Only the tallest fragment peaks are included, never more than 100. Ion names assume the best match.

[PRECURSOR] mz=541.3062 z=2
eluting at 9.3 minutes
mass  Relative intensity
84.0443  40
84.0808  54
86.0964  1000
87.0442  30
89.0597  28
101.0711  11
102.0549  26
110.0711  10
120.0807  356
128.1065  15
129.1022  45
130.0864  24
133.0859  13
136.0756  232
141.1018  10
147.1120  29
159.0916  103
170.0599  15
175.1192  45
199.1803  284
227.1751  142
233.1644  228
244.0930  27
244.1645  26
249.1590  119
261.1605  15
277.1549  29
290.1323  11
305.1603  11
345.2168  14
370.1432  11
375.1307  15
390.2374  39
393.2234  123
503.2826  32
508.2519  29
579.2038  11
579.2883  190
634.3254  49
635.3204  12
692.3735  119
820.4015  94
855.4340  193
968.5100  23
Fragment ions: 175.1192 = y1 +R; 393.2234 = y3 +AF; 508.2519 = y4 +D; 579.2883 = y5 +A; 692.3735 = y6 +I; 855.4340 = y7 +Y; 968.5100 = y8 +L; 227.1751 = b2 +LL; 390.2374 = b3 +Y; 305.1603 = y2-NH3; 199.1803 = a2; 249.1590 = internal LY-CO; 277.1549 = internal LY; 86.0964 = immonium L/I; 120.0807 = immonium F; 136.0756 = immonium Y
Peptide: LLYIADAFR, probability 0.99
Molecular formula: C52H80N12O13; Error: +1.0 ppm; Explained intensity: 75%; Bond coverage: 7 of 8; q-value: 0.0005; Source protein: Carbamoyl phosphate synthase large chain (carB, O25577); Protein's organism: Helicobacter pylori; Neutral mass: 1080.598 Da

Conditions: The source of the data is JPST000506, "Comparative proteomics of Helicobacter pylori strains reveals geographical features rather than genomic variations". The sample: organism: Helicobacter pylori. The digest was prepared with trypsin.